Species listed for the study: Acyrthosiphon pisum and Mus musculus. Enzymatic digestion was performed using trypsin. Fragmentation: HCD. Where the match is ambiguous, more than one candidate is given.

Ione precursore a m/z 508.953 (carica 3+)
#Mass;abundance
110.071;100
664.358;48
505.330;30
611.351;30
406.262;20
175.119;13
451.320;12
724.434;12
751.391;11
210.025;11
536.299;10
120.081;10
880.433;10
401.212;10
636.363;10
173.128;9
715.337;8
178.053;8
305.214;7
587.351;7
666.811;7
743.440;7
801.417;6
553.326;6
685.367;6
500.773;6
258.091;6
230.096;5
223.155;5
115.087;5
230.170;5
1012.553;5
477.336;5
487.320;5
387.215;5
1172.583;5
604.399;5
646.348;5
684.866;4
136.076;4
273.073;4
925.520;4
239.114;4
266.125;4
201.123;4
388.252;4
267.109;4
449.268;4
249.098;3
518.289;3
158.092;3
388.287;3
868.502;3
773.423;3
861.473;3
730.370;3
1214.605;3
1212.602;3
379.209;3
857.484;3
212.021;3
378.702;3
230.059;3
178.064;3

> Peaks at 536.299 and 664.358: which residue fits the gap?
The separation is 128.059, consistent with glutamine (Q) at residue mass 128.059.

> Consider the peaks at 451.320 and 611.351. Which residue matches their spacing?
The observed gap, 160.031, agrees with the residue mass of cysteine (C) with carbamidomethylation, 160.031.

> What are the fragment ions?
y1 = 451.320 | y2 = 611.351 | y3 = 724.434 | b2 = 449.268 | b3 = 536.299 | b4 = 664.358 | b5 = 801.417 | b5^2+ = 401.212 | b3-H2O = 518.289 | b4-H2O = 646.348 | a4 = 636.363 | a5 = 773.423 | int(QH) = 266.125 | int(QHI) = 379.209 | immonium H = 110.071 | tag ion = 305.214

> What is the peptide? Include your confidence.
(tmtpro)-SGSQHIC(cam)K(tmtpro)
Probability: 0.99
Other candidates: none found

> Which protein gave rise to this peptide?
mRNA (2'-O-methyladenosine-N(6)-)-methyltransferase (Pcif1, P59114, Mus musculus), residues 619 to 626.

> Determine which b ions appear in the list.
b2, b3, b4 and b5.

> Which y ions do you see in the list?
y1, y2 and y3.